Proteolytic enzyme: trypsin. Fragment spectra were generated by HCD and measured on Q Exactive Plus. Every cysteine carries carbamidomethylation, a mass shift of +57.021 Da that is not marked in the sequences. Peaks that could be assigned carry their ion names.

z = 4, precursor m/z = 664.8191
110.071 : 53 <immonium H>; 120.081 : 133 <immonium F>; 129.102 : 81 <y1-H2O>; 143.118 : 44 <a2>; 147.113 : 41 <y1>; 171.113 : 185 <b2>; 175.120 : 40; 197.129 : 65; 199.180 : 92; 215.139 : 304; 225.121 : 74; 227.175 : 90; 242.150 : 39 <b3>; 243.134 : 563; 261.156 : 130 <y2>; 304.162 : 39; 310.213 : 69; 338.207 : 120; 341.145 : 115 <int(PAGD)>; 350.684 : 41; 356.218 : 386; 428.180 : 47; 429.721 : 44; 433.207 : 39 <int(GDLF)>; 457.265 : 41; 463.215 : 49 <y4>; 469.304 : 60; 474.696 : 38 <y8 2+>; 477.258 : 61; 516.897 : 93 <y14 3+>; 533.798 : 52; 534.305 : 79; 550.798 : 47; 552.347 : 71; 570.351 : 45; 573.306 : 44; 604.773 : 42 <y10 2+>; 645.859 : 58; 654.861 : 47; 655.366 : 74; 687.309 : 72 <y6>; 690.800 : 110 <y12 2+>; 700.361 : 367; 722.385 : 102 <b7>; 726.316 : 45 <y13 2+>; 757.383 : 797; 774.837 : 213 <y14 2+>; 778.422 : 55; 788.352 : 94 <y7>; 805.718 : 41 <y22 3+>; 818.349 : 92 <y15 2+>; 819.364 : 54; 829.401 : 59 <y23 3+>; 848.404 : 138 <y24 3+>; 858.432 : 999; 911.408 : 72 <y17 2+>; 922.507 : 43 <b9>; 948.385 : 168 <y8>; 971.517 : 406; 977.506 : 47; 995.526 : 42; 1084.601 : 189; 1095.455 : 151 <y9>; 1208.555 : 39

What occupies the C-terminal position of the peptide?
Lysine [K].

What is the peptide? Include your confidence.
LGATIEHISVSPAGDLFCTSHSDNK (confident)

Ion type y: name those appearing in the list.
y1, y2, y4, y6, y7, y8, y9, y10, y12, y13, y14, y15, y17, y22, y23 and y24.

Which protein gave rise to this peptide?
WD repeat-containing protein 75 (WDR75, Q8IWA0), residues 289 to 313.

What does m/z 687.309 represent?
The ion y6 gives the peak at m/z 687.309; it corresponds to the last 6 residues (SHSDNK), charge 1+.